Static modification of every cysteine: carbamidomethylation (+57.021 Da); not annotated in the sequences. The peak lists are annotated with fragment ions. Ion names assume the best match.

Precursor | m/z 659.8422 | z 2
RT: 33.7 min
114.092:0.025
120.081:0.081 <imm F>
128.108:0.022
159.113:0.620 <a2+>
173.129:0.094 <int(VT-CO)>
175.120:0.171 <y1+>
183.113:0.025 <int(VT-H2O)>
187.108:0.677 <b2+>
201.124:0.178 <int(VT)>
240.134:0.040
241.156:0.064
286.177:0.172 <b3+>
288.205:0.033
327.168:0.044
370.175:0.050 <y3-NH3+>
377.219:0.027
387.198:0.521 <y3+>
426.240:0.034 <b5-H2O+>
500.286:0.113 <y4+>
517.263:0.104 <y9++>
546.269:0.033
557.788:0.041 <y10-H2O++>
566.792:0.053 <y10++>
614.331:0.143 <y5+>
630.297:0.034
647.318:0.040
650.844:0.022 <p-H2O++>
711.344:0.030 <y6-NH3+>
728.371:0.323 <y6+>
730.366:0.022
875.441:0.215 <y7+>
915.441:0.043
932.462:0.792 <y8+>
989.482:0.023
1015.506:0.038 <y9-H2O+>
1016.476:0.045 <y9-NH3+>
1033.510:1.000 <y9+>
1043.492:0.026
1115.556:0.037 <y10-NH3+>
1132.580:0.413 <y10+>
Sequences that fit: {"SVVTGFNNLPDR": "99%"}
PTMs: none; Theoretical neutral mass: 1317.6677 Da; Intensity explained: 93%; Bond coverage: 9 of 11; Protein match: N-acetyllactosaminide beta-1,3-N-acetylglucosaminyltransferase 2 (B3GNT2, Q9NY97); Taxon: Homo sapiens; Neutral mass: 1317.670 Da; Stretches of unproven order: S1-V2, P10-D11

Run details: Taxon: Homo sapiens. Fragmentation type: HCD.